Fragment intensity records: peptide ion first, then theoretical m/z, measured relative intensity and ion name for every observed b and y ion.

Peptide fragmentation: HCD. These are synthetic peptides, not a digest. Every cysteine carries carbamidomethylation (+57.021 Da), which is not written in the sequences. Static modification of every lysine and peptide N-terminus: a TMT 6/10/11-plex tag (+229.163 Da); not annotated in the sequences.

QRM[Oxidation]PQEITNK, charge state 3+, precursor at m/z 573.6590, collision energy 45
257.669 520 b2^2
358.229 440 b1
376.276 520 y1
379.713 20 b4^2
443.742 20 b5^2
490.319 610 y2
508.263 20 b6^2
514.330 140 b2
529.806 20 y7^2
591.366 1000 y3
704.450 300 y4
833.493 160 y5
961.552 30 y6
1058.604 160 y7

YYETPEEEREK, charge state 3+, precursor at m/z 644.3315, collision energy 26
331.213 424 y3^2
376.276 151 y1
393.234 131 b1
395.735 1000 y4^2
460.256 626 y5^2
505.318 151 y2
556.297 131 b2
573.304 111 y7^2
623.827 606 y8^2
685.339 313 b3
688.349 81 y9^2
713.838 121 b9^2
769.880 354 y10^2
778.359 162 b10^2
786.387 333 b4
1012.482 293 b6
1141.525 374 b7
1270.568 91 b8

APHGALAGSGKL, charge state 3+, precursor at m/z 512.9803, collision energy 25
268.163 80 b3^2
296.674 270 b4^2
301.207 10 b1
332.192 950 b5^2
345.721 10 y5^2
381.240 20 y6^2
388.734 1000 b6^2
424.253 720 b7^2
437.782 20 y7^2
452.764 270 b8^2
489.360 60 y2
496.280 150 b9^2
501.811 10 y9^2
524.790 30 b10^2
535.319 90 b3
546.381 210 y3
592.340 20 b4
633.413 190 y4
663.378 50 b5
690.435 700 y5
761.472 390 y6
776.462 20 b6
874.556 100 y7
945.593 10 y8
1002.615 20 y9

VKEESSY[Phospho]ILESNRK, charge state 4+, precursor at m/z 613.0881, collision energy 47
266.692 80 y2^2
323.714 80 y3^2
329.239 280 b1
343.752 150 b2^2
367.230 510 y4^2
376.276 1000 y1
408.273 180 b3^2
431.751 140 y5^2
472.794 360 b4^2
488.293 80 y6^2
516.310 350 b5^2
532.377 70 y2
544.835 120 y7^2
559.827 760 b6^2
681.341 380 b7^2
709.866 70 y9^2
733.452 90 y4
737.883 120 b8^2
753.382 100 y10^2
862.494 100 y5
975.578 100 y6

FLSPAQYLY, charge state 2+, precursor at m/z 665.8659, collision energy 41
182.081 60 y1
295.165 50 y2
377.239 240 b1
490.323 340 b2
577.355 1000 b3
674.407 30 b4
745.445 550 b5
873.503 530 b6
1036.567 30 b7

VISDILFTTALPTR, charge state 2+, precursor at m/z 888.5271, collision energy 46
175.119 470 y1
276.167 40 y2
329.239 1000 b1
373.219 380 y3
442.323 260 b2
486.303 100 y4
529.355 90 b3
557.341 100 y5
644.382 990 b4
658.388 70 y6
757.466 520 b5
759.436 60 y7
870.550 310 b6
906.504 50 y8
1017.618 50 b7
1019.588 40 y9
1132.672 160 y10
1247.699 20 y11
1334.731 50 y12
1447.816 30 y13

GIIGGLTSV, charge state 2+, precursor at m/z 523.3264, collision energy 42
118.086 120 y1
205.118 310 y2
287.192 150 b1
400.276 420 b2
513.360 230 b3
570.381 250 b4
627.403 1000 b5
740.487 210 b6
841.534 40 b7

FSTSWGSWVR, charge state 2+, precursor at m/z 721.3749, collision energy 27
175.119 1000 y1
274.187 70 y2
377.239 590 b1
460.267 100 y3
464.271 210 b2
547.299 70 y4
565.318 160 b3
604.320 100 y5
652.350 240 b4
790.399 100 y6
838.430 150 b5
877.432 170 y7
895.451 110 b6
978.479 140 y8
982.483 340 b7
1065.511 360 y9
1168.562 190 b8
1267.631 210 b9

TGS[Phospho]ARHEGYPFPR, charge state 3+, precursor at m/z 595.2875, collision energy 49
175.119 1000 y1
210.124 50 y3^2
272.172 460 y2
331.218 230 b1
388.239 180 b2
419.240 80 y3
516.293 430 y4
679.356 60 y5
736.378 340 y6
865.420 180 y7
1002.479 140 y8

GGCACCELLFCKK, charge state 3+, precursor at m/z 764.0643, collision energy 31
367.270 158 y2^2
376.276 1000 y1
447.286 290 y3^2
504.244 158 b3
520.820 526 y4^2
575.281 263 b4
577.362 184 y5^2
633.904 474 y6^2
735.312 290 b5
778.441 211 y8^2
893.564 947 y3
957.959 447 b12^2
1024.385 816 b7
1040.633 947 y4
1137.469 447 b8
1153.717 395 y5
1250.553 368 b9